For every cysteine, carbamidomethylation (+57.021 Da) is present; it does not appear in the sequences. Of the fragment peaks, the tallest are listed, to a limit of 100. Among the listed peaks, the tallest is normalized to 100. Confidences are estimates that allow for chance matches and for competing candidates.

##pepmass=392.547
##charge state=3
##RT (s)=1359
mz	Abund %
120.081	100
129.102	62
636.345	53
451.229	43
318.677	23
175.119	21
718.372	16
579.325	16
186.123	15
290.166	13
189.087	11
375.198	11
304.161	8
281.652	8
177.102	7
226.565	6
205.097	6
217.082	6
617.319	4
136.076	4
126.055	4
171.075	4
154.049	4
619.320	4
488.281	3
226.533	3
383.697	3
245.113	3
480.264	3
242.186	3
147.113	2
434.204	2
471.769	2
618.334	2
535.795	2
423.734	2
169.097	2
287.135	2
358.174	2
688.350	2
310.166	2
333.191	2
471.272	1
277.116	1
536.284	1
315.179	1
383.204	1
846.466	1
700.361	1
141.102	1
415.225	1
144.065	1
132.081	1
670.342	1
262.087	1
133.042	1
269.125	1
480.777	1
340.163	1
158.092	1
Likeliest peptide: SELKTEIAER (confidence 99%)
PTMs: none | Elemental formula: C49H86N14O19 | Calculated monoisotopic mass: 1174.6194 Da | Explained intensity: 20% | Protein's organism: Fervidobacterium pennivorans | Observed mass: 1174.619 Da
Ion assignments: 158.092: y1-NH3, 175.119: y1, 189.087: a2, 217.082: b2, 287.135: y2-NH3, 304.161: y2, 358.174: y3-NH3, 375.198: y3, 415.225: y7-NH3++, 423.734: y7++, 471.272: y8-H2O++, 471.769: y8-NH3++, 488.281: y4, 535.795: y9-H2O++, 536.284: y9-NH3++, 617.319: y5, 670.342: b6-H2O, 688.350: b6, 700.361: y6-H2O, 718.372: y6, 846.466: y7

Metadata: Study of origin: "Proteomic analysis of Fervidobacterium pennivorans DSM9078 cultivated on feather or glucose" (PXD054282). The sample derives from Fervidobacterium pennivorans DSM 9078. Experimental condition: strain: DSM 9078; genome: CP003260. The peptides result from digestion with trypsin. The measurements were made on Orbitrap Exploris 480.